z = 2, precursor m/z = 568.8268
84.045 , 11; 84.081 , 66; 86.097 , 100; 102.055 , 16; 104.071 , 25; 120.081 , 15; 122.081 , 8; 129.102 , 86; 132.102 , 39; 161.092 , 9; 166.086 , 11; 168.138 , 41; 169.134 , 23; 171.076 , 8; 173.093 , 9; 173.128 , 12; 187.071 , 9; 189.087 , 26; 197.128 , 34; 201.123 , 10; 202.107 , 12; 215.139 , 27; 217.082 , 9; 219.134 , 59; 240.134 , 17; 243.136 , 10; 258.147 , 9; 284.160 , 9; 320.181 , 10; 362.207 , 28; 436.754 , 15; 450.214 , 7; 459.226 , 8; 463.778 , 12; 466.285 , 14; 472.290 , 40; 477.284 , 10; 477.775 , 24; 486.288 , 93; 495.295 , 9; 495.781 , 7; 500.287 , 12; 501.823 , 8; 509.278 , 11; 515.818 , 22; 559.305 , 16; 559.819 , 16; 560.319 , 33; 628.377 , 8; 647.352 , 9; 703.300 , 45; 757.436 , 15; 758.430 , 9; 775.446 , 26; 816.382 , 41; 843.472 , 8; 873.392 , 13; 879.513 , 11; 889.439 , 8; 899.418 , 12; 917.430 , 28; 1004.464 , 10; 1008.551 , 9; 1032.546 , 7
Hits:
- KENKKFPVF: 0.99
Cleavages seen: 7 of 8
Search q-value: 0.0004
Protein match: Cystatin-B (CSTB, P04080)
Protein positions: 30-38
Taxon: Homo sapiens
Precursor neutral mass: 1135.639 Da
Residues the ladder does not order: N3-K4
Identified fragments: 84.05 (imm E-H2O); 84.08 (imm K-NH3); 102.06 (imm E); 120.08 (imm F); 166.09 (y1); 240.13 (b2-H2O); 258.15 (b2); 362.21 (y3); 436.75 (b7++); 472.29 (a4); 477.28 (b8-H2O++); 477.78 (b8-NH3++); 486.29 (b8++); 495.78 (y8-H2O++); 500.29 (b4); 509.28 (y4); 559.82 (p-H2O++); 560.32 (p-NH3++); 628.38 (b5); 757.44 (b6-H2O); 758.43 (b6-NH3); 775.45 (b6); 879.51 (y7); 1008.55 (y8)

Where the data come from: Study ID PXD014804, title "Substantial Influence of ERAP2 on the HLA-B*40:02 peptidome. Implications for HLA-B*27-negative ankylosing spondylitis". Species sampled: Homo sapiens. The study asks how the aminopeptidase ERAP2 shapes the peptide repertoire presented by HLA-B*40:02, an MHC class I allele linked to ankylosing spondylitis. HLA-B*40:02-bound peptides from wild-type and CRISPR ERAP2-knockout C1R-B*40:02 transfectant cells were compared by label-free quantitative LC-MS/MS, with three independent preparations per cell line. Conditions of this sample: strain: HMy2.C1R transfected with HLA-B*40:02; material: B lymphoblastoid cells; extract: HLA class I-bound peptides (W6/32 immunoaffinity, acid elution). No enzymatic digestion preceded the measurement of these peptides. Fragmentation: HCD; instrument: Q Exactive.